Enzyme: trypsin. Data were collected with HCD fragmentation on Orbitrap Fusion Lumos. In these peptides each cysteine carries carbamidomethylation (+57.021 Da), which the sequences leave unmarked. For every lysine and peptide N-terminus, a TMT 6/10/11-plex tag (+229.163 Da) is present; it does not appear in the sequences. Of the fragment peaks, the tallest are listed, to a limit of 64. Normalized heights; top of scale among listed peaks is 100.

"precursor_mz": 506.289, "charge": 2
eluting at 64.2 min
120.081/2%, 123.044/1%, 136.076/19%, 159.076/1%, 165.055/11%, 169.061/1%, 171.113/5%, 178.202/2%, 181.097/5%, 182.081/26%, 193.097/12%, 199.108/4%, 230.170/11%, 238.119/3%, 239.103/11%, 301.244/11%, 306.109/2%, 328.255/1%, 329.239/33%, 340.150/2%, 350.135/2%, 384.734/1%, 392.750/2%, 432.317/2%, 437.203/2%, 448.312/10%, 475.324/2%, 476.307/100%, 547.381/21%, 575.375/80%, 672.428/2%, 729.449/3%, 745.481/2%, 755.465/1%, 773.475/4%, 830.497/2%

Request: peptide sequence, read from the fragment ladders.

Precursor m/z 506.289 at 2+ works out to 1010.563 Da neutral mass.

The y series goes from the C-terminus, and its starting value is water plus a proton (19.018):
y1 182.081: +163.063 = Y
y2 239.103: +57.022 = G
y3 340.150: +101.047 = T
y4 437.203: +97.053 = P
Step from the final y ion to the whole peptide (MH+): 574.37 = a stretch that the mass alone does not identify

b ladder as read from the N-terminus, with a proton (1.007) as the base:
b1 329.239: +328.232 = V with the terminal +229.16
b2 476.307: +147.068 = F
b3 575.375: +99.068 = V
b4 672.428: +97.053 = P
b5 773.475: +101.047 = T
b6 830.497: +57.022 = G
From the last b ion up to MH+ less water: 163.06 = Y

The peptide comes out as VFVPTGY, calculated mass 1010.564 Da.

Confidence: secure, 99%
Annotated peaks: [(182.081, "y1"), (239.103, "y2"), (340.150, "y3"), (437.203, "y4"), (329.239, "b1"), (476.307, "b2"), (575.375, "b3"), (672.428, "b4"), (773.475, "b5"), (830.497, "b6"), (755.465, "b5-H2O"), (301.244, "a1"), (448.312, "a2"), (547.381, "a3"), (745.481, "a5"), (159.076, "int. TG"), (171.113, "int. PT-CO"), (181.097, "int. PT-H2O"), (199.108, "int. PT"), (120.081, "imm(F)"), (136.076, "imm(Y)"), (230.170, "whole tag")]